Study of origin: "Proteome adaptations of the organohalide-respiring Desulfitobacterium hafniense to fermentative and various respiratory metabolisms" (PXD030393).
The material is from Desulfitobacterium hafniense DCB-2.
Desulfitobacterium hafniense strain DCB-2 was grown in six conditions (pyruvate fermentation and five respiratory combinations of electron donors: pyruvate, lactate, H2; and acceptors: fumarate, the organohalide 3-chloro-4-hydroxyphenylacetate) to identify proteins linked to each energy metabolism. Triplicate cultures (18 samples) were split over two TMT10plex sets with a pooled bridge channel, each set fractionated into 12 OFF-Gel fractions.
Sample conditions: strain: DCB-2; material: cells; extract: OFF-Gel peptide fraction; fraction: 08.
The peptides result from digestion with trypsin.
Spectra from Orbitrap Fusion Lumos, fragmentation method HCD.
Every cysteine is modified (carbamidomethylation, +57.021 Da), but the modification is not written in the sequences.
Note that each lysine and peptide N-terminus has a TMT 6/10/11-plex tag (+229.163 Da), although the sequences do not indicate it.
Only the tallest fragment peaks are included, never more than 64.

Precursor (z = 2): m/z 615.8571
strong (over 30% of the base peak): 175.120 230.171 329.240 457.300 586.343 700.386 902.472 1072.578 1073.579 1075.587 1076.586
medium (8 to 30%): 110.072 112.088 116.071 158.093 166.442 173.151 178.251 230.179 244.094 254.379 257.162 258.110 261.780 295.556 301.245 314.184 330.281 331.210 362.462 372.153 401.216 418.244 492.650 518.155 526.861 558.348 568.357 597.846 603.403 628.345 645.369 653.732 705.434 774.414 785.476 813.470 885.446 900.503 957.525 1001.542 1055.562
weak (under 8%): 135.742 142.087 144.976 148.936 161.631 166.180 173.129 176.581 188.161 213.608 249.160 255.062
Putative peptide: VQENISGVR, 0.99
PTMs: only the fixed ones; Monoisotopic mass: 1229.6931 Da; Explained intensity: 55%; Bond coverage: 8 of 8; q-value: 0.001; From protein: ABC transporter related (Dhaf_2849, B8FXF3); Position in protein: 200-208; Neutral mass: 1229.700 Da
Assigned peaks:
- y1, 175.120
- y3, 331.210
- y4, 418.244
- y6, 645.369
- y7, 774.414
- y8, 902.472
- b1, 329.240
- b2, 457.300
- b3, 586.343
- b4, 700.386
- b5, 813.470
- b6, 900.503
- b7, 957.525
- y1-NH3, 158.093
- y2-NH3, 257.162
- y3-NH3, 314.184
- y4-NH3, 401.216
- y6-NH3, 628.345
- y8-NH3, 885.446
- a1, 301.245
- a3, 558.348
- a5, 785.476
- int(EN), 244.094
- int(QE), 258.110
- int(QEN), 372.153
- Imm-R-NH3, 112.088
- intact tag, 230.171